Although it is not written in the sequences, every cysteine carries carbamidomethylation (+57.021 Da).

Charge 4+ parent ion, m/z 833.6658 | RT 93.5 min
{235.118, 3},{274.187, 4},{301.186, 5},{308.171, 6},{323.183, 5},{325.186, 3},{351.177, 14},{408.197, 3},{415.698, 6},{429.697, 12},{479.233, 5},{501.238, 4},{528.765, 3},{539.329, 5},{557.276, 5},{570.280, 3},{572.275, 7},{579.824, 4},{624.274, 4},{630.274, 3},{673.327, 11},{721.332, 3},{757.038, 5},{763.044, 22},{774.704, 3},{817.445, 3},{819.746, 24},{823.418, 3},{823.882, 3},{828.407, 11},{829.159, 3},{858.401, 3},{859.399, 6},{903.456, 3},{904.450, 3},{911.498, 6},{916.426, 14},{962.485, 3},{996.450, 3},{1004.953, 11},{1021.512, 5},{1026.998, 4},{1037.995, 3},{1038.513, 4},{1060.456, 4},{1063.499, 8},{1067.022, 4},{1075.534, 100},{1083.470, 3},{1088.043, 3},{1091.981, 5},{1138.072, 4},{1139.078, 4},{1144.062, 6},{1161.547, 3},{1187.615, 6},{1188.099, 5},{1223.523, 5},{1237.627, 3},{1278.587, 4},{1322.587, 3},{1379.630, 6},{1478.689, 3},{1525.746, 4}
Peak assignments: 911.50 y8, 1525.75 y14, 1038.00 y19^2, 1138.07 y21^2 +TV, 1187.62 y22^2 +V, 1161.55 b22^2, 774.70 b22^3, 1237.63 y11-NH3, 829.16 precursor-H2O^4
Possible sequences:
  GAVHSE(+43.99)PHVVTVNGQHLGDVEDVSNAIEHLK (30%)
Neutral mass: 3330.634 Da

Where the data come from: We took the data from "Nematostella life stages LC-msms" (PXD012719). The sample was sourced from Nematostella vectensis. Digestion protease: trypsin. The fragmentation method was HCD, and the measurements were made on Q Exactive.